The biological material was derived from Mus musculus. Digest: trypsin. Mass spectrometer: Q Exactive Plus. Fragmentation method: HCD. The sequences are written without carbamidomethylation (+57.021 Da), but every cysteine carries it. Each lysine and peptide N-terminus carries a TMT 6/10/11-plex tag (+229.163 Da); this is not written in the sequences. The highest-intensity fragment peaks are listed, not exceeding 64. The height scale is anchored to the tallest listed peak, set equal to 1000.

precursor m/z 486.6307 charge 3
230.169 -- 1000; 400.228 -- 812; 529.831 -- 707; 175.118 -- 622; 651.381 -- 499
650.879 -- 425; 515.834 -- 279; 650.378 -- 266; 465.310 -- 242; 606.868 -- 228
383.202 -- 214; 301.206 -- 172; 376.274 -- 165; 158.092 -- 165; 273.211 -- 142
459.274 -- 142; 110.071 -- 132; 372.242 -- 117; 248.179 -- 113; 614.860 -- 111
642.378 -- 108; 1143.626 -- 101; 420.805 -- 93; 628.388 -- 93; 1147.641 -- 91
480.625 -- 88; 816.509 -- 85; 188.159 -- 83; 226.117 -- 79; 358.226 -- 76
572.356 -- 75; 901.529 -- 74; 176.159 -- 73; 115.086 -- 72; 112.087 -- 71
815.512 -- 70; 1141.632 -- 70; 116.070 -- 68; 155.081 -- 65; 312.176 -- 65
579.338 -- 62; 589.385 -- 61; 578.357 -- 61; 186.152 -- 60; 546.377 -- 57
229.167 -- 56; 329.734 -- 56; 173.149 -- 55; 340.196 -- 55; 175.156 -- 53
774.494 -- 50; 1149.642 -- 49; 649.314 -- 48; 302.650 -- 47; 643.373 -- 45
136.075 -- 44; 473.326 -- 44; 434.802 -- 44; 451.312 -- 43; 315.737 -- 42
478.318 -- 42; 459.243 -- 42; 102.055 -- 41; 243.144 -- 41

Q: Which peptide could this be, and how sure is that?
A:
  AASLKEPGAR, probability 0.99

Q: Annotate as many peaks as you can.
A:
175.118  y1 +R
400.228  y4 +PGA
579.338  y9++
301.206  b1 +A
372.242  b2 +A
459.274  b3 +S
572.356  b4 +L
465.310  b5++ +K
529.831  b6++ +E
578.357  b7++ +P
606.868  b8++ +G
158.092  y1-NH3
383.202  y4-NH3
273.211  a1
480.625  parent-H2O+++
155.081  internal PG
226.117  internal PGA
102.055  imm. E
112.087  imm. R-NH3
230.169  intact tag

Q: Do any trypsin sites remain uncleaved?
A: The enzyme failed to cut after K5, giving a count of 1.